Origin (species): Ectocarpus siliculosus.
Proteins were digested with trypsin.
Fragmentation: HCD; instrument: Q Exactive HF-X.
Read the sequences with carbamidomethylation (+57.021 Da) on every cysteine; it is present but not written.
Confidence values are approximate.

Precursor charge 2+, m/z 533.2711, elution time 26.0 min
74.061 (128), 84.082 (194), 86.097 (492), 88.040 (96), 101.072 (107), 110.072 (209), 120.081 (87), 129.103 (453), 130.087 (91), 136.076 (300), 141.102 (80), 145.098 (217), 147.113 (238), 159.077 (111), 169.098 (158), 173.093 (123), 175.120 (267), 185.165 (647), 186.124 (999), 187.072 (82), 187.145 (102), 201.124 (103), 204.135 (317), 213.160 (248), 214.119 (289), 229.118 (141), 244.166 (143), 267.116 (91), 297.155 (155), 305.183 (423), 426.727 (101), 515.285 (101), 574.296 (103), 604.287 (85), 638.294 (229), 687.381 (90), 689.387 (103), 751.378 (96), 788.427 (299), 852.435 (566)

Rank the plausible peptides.
NVTITM[Oxidation]QSR
Confidence: firm
Lower-ranked matches: -

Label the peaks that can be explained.
186.124 (a2), 86.097 (immonium L/I), 788.427 (y7-CH4SO), 214.119 (b2), 175.120 (y1), 638.294 (y5), 297.155 (b3-H2O), 74.061 (immonium T), 101.072 (immonium Q), 574.296 (y5-CH4SO), 751.378 (y6), 687.381 (y6-CH4SO)